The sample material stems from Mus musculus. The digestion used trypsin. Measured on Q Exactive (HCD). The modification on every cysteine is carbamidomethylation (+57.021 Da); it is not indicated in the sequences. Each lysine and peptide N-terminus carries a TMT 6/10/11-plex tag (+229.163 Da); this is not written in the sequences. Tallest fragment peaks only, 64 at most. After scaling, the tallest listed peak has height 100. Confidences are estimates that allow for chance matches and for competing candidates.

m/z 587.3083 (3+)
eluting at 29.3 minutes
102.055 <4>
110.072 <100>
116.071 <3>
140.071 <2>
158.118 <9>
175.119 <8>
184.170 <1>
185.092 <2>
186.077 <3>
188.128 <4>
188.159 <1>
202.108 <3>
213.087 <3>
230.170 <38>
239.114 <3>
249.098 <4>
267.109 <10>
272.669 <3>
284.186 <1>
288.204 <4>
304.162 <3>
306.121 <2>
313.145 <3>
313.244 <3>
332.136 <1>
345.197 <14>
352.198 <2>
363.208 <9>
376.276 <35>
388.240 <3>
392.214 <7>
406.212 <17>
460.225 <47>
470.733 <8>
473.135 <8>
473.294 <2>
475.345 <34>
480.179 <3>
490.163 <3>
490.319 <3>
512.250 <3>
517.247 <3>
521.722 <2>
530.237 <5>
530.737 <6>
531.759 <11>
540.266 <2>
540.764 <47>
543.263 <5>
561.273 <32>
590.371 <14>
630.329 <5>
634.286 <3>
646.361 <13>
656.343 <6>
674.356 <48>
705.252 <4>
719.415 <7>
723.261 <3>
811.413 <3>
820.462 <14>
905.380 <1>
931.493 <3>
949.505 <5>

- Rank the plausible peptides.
  DDTLHETEDVK
Match probability: 0.99

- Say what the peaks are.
  immonium E 102.055
immonium H 110.072
cleaved tag 230.170
internal HE-CO 239.114
internal HE-H2O 249.098
internal HE 267.109
b1 345.197
internal TLH 352.198
y1 376.276
b5++ 406.212
b2 460.225
b6++ 470.733
y2 475.345
b7-H2O++ 512.250
b3-H2O 543.263
b3 561.273
y3 590.371
b9-H2O++ 634.286
a4 646.361
b4-H2O 656.343
b4 674.356
y4 719.415
b5 811.413
y5 820.462
y6-H2O 931.493
y6 949.505

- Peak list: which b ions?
  b1, b2, b3, b4, b5 and b6.

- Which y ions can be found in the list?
  y1, y2, y3, y4, y5 and y6.

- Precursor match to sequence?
  m/z (calc) = 587.3087; error = -0.6 ppm.

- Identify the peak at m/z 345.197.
  Peak m/z 345.197 -> b1: the first residue (D), charge 1+.